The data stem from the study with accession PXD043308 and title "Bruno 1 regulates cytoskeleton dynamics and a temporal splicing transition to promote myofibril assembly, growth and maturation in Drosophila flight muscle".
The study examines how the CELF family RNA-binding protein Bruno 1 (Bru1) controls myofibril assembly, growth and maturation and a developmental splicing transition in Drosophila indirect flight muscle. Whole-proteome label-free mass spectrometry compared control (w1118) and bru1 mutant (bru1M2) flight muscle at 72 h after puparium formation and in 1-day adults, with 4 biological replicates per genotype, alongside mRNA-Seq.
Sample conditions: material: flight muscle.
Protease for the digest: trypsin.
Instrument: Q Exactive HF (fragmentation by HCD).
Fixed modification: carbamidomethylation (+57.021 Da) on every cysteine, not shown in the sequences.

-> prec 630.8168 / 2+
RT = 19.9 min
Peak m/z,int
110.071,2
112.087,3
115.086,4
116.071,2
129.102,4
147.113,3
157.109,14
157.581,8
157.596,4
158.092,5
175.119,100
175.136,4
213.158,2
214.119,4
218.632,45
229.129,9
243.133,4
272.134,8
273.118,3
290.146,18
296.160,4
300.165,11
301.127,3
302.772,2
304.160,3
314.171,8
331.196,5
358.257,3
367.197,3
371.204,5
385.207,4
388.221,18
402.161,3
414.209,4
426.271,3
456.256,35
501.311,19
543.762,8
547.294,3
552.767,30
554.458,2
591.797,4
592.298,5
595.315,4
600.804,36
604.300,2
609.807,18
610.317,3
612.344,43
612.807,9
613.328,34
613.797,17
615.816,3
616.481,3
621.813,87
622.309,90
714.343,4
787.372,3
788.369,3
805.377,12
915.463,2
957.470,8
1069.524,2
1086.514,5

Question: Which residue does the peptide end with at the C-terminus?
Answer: Arginine, R.

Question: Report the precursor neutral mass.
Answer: 1259.619 Da; that is (m/z − 1.00728) times 2.

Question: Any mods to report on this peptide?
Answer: Modifications to report: none.

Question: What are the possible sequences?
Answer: RLADEESRER
ID confidence: probable

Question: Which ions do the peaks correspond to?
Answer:
mz,ion
112.087,Imm-R-17
157.109,y(1)-18
158.092,y(1)-17
175.119,y(1)
304.160,y(2)
456.256,b(4)
543.762,b(9)^2
547.294,y(4)
552.767,y(9)^2
621.813,p-18^2
622.309,p-17^2
714.343,b(6)
787.372,y(6)-18
805.377,y(6)
957.470,b(8)
1086.514,b(9)

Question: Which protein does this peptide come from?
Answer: Myosin heavy chain, muscle (Mhc, P05661), residues 1316 to 1325; it is shared, with other genes numbering 1.

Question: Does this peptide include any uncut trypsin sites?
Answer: 2 altogether: after R1 and R8.

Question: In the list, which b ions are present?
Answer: b4, b6, b8 and b9.